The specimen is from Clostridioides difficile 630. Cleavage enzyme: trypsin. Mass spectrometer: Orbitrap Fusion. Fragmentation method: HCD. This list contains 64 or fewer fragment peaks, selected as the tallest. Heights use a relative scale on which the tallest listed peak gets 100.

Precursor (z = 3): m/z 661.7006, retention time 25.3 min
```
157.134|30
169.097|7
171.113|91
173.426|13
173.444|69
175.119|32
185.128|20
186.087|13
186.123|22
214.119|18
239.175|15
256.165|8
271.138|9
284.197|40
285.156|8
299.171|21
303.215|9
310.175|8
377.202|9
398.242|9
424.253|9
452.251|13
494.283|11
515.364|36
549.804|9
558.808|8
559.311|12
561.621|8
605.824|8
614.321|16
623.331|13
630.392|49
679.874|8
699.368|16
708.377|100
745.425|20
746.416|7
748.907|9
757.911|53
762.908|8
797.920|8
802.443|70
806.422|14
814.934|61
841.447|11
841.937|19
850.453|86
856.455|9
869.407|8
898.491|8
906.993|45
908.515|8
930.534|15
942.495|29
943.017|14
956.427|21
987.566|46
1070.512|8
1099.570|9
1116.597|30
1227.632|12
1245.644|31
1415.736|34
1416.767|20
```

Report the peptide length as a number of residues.
19 residues long.

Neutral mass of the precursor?
Mass (neutral) 1982.080 Da, computed as (m/z − 1.00728) × 3.

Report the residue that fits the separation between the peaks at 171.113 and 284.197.
For a gap of 113.084, the match is leucine or isoleucine (L/I), with residue mass 113.084.

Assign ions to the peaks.
175.119  y1 +R
303.215  y2 +K
515.364  y4 +LV
630.392  y5 +D
745.425  y6 +N[Deamidated]
802.443  y7 +G
930.534  y8 +K
987.566  y9 +G
494.283  y9^2+
1116.597  y10 +E
558.808  y10^2+
1245.644  y11 +E
623.331  y11^2+
679.874  y12^2+ +L
1415.736  y13 +G
708.377  y13^2+
757.911  y14^2+ +V
814.934  y15^2+ +N
850.453  y16^2+ +A
906.993  y17^2+ +L
171.113  b2 +VA
284.197  b3 +L
1099.570  y10-NH3
549.804  y10-H2O^2+
1227.632  y11-H2O
614.321  y11-H2O^2+
699.368  y13-H2O^2+
748.907  y14-H2O^2+
806.422  y15-NH3^2+
841.447  y16-H2O^2+
841.937  y16-NH3^2+
898.491  y17-NH3^2+
452.251  b5-NH3
157.134  int. AL-CO
185.128  int. AL
186.087  int. AN
186.123  int. GK
214.119  int. NV
256.165  int. ALA
271.138  int. NVG
285.156  int. ANV
299.171  int. LAN
398.242  int. LANV

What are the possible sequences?
VALANVGLEEGKGN[Deamidated]DLVKR
Assignment confidence: near certain, 99%

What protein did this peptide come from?
Phosphate acyltransferase (plsX, Q18B41), residues 175 to 193.

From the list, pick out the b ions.
b2 and b3.